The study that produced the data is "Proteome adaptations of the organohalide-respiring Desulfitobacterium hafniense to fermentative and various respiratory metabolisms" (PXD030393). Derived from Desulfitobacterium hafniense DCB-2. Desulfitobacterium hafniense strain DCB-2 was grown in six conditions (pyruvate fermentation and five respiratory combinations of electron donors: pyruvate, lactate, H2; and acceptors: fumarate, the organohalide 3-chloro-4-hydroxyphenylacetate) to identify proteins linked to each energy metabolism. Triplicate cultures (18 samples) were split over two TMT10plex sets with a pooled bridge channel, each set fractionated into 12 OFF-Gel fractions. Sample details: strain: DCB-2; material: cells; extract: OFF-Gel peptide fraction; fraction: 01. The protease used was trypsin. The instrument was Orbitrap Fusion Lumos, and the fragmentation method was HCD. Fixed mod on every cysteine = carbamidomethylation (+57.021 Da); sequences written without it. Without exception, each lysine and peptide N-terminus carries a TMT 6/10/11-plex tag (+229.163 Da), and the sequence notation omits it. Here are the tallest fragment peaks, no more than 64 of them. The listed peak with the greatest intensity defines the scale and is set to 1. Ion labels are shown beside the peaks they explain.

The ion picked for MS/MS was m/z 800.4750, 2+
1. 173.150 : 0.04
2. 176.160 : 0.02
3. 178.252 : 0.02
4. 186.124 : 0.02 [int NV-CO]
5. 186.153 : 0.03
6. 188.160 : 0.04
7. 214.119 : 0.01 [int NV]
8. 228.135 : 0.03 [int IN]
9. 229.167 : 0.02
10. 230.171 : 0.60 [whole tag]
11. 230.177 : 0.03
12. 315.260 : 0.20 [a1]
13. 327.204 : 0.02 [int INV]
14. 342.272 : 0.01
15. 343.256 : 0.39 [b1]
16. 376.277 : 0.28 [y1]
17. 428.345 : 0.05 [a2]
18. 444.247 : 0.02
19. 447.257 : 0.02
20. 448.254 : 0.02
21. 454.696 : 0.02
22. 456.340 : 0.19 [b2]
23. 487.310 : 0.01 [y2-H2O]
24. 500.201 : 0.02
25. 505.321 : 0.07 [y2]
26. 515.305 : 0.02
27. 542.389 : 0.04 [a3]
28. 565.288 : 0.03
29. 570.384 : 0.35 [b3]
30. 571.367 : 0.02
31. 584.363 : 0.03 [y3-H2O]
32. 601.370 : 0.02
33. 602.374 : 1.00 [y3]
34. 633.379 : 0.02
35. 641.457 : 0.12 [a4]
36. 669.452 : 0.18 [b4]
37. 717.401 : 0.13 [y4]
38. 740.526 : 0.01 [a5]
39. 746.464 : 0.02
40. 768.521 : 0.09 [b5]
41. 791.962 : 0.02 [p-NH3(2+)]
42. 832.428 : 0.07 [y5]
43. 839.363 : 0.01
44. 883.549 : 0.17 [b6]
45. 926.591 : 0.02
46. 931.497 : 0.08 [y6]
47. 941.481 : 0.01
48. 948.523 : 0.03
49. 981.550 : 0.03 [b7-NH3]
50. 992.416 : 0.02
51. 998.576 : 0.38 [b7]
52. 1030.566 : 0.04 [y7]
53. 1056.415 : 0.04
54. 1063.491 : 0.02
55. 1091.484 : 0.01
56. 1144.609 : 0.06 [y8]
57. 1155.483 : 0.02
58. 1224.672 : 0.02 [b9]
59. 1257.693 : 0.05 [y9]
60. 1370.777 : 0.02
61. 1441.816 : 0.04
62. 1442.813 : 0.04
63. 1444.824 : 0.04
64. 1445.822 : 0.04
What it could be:
1) LINVVDDPEK [secure, 99%]
PTMs: only the fixed ones; Calculated mass: 1598.9285 Da; Share of listed intensity explained: 86%; Backbone bonds with an ion: 9 of 9; From protein: precorrin-2 dehydrogenase (Dhaf_3356, B8G2M4); Position in protein: 100-109; Taxon: Desulfitobacterium hafniense; Neutral mass: 1598.935 Da; Order not shown by the fragments: none